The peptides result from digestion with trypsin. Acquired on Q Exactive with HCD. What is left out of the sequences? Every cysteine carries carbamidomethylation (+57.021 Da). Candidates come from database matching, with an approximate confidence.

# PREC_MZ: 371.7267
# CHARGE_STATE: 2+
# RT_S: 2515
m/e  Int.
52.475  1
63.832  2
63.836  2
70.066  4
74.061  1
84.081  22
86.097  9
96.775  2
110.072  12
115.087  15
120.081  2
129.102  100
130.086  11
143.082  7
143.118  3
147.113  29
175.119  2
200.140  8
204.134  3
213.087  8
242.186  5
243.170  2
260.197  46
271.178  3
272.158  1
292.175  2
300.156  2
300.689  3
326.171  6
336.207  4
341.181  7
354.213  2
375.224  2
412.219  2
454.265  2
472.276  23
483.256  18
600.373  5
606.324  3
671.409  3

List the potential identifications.
AAKPDIK (99%)

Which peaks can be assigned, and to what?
{"70.066": "imm(P)", "84.081": "imm(K-NH3)", "86.097": "imm(L/I)", "115.087": "a2", "129.102": "y1-H2O", "130.086": "y1-NH3", "143.082": "b2", "147.113": "y1", "200.140": "int AK", "213.087": "int PD", "242.186": "y2-H2O", "243.170": "y2-NH3", "260.197": "y2", "271.178": "b3", "292.175": "y5-NH3 2+", "300.689": "y5 2+", "326.171": "int PDI", "336.207": "y6 2+", "341.181": "int KPD", "375.224": "y3", "412.219": "int AKPD", "454.265": "y4-H2O", "472.276": "y4", "483.256": "b5", "600.373": "y5", "671.409": "y6"}

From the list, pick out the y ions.
y1, y2, y3, y4, y5 and y6.

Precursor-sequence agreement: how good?
We calculate m/z 371.7265, so the error is +0.5 ppm.